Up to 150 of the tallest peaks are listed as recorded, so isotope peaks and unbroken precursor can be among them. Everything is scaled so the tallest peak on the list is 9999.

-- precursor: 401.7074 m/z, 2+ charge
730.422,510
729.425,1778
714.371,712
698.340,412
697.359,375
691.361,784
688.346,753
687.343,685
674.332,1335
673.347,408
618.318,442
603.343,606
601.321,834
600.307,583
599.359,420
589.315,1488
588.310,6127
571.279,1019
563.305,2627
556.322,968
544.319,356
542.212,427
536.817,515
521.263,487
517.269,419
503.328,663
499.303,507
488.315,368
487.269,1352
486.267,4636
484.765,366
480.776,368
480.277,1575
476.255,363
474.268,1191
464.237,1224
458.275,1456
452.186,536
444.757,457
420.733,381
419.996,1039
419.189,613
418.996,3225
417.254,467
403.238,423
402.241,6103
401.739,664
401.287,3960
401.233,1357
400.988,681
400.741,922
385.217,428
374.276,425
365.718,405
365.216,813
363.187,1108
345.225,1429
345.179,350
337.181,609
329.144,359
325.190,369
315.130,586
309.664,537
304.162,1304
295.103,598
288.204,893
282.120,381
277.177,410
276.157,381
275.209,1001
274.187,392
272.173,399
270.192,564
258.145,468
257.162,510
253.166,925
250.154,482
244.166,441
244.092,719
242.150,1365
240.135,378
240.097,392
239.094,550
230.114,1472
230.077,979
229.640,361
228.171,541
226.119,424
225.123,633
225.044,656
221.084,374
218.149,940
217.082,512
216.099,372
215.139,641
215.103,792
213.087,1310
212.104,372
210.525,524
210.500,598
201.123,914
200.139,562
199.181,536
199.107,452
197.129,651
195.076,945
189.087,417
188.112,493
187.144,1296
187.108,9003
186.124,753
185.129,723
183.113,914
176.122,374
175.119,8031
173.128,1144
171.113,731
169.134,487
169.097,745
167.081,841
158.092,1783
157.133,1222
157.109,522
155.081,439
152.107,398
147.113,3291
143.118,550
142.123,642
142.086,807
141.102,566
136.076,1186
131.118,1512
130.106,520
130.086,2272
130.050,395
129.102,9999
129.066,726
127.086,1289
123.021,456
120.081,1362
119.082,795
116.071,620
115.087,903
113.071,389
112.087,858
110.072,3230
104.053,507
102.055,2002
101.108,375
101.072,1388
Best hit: DVNEAVR [0.90]
PTMs: none
Molecular formula: C32H55N11O13
Error: +2.7 ppm
Explained intensity: 23%
Measured neutral mass: 801.400 Da
Annotation:
m/z 102.055: immonium E
m/z 112.087: immonium R-NH3
m/z 157.109: y1-H2O
m/z 158.092: y1-NH3
m/z 175.119: y1
m/z 176.122: y1 isotope
m/z 187.108: a2
m/z 188.112: a2 isotope
m/z 215.103: b2
m/z 257.162: y2-NH3
m/z 274.187: y2
m/z 315.130: int(NEA)
m/z 329.144: b3
m/z 345.225: y3
m/z 474.268: y4
m/z 571.279: y5-NH3
m/z 588.310: y5
m/z 589.315: y5 isotope

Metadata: Proteolysis: trypsin. The instrument in this experiment was Q Exactive HF.